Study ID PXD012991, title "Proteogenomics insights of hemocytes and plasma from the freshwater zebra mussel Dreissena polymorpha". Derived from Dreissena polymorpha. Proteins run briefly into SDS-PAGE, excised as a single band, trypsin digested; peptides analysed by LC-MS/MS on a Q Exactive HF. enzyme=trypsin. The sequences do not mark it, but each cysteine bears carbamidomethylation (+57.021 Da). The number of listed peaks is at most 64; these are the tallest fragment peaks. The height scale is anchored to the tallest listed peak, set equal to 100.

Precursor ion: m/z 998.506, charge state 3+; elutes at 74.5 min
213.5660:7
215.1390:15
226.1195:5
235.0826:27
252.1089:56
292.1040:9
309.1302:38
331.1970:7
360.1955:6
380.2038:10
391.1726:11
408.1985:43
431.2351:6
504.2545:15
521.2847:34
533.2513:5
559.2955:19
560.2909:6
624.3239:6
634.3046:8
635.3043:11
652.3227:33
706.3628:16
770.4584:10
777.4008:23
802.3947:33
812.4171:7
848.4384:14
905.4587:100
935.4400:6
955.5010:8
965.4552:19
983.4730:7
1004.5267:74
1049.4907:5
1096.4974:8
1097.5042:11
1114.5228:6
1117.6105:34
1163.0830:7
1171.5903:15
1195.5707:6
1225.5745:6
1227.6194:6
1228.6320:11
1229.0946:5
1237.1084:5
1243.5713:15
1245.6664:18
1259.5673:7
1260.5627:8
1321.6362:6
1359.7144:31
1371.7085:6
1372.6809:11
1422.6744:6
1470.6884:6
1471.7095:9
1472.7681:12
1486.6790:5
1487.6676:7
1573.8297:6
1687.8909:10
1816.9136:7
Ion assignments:
ion	m/z
y3 +GQR	360.20
y4 +A	431.24
y6 +GA	559.30
y7 +F	706.36
y8 +A	777.40
y9 +A	848.44
y10 +G	905.46
y11 +V	1004.53
y12 +L	1117.61
y13 +Q	1245.67
y14 +N	1359.71
y16 +TL	1573.83
y17 +N	1687.89
y18 +E	1816.91
y23^2+	1171.59
y24^2+ +M	1237.11
y27^2+ +GVI	1371.71
b2 +NH	252.11
b3 +G	309.13
b4 +V	408.20
b5 +I	521.28
b6 +M	652.32
b9 +PDA	935.44
b10 +N	1049.49
y13-NH3	1228.63
y23-NH3^2+	1163.08
b2-NH3	235.08
b3-NH3	292.10
b4-NH3	391.17
b5-NH3	504.25
b6-H2O	634.30
b6-NH3	635.30
a4	380.20
a6	624.32
internal-TL	215.14
Shortlist:
- NHGVIMPDANKENTLNQLVGAAFGAAGQR, probability 0.99
PTMs: none | Matched intensity: 74% | Cleavages seen: 21 of 28 | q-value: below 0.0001 | Taxon: Dreissena polymorpha | Neutral mass: 2992.496 Da | Residues the ladder does not order: N1-H2, P7-A9, T14-L15, G24-A25, G27-R29